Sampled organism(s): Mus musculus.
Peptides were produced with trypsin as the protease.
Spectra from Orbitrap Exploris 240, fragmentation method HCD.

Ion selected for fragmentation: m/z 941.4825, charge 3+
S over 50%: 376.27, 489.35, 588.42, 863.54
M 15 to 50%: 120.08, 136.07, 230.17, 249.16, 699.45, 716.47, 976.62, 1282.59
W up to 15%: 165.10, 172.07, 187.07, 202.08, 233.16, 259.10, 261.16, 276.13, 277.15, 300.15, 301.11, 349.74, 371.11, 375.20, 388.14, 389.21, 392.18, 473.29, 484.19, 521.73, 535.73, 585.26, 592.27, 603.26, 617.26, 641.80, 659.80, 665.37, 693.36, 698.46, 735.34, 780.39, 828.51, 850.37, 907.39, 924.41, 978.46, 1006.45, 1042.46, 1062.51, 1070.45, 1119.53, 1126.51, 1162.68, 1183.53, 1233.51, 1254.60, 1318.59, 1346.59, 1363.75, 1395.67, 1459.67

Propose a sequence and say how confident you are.
IYDM[Oxidation]DK[TMT6plex]DGYISNGELFQVLK[TMT6plex] (0.99)

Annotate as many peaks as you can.
m/z 120.08: Imm-F
m/z 136.07: Imm-Y
m/z 172.07: int. NG
m/z 187.07: int. GE
m/z 202.08: int. SN
m/z 230.17: whole tag
m/z 233.16: int. LF-CO
m/z 249.16: a2
m/z 259.10: int. SNG
m/z 261.16: int. LF
m/z 276.13: int. FQ
m/z 277.15: b2
m/z 300.15: int. GEL
m/z 301.11: int. NGE
m/z 375.20: int. FQV
m/z 376.27: y1
m/z 388.14: int. SNGE
m/z 389.21: int. LFQ
m/z 392.18: b3
m/z 473.29: int. DK[TMT6plex]
m/z 489.35: y2
m/z 588.42: y3
m/z 592.27: b8++
m/z 693.36: int. K[TMT6plex]DGY
m/z 698.46: y4-H2O
m/z 699.45: y4-NH3
m/z 716.47: y4
m/z 735.34: int. DM[Oxidation]DK[TMT6plex]
m/z 863.54: y5
m/z 976.62: y6
m/z 1062.51: b7-CH4SO
m/z 1119.53: b8-CH4SO
m/z 1126.51: b7
m/z 1162.68: y8
m/z 1183.53: b8
m/z 1282.59: b9-CH4SO
m/z 1318.59: a9
m/z 1346.59: b9
m/z 1363.75: y10
m/z 1395.67: b10-CH4SO
m/z 1459.67: b10

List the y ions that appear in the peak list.
y1, y2, y3, y4, y5, y6, y8 and y10.

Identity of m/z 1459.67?
Peak at m/z 1459.67, assigned b10: the first 10 residues (IYDMDKDGYI), charge 1+.

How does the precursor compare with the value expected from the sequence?
The error is -12.6 ppm, given a calculated m/z of 941.4944.

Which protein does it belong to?
Calcineurin subunit B type 1 (Ppp3r1, Q63810), residues 98 to 117.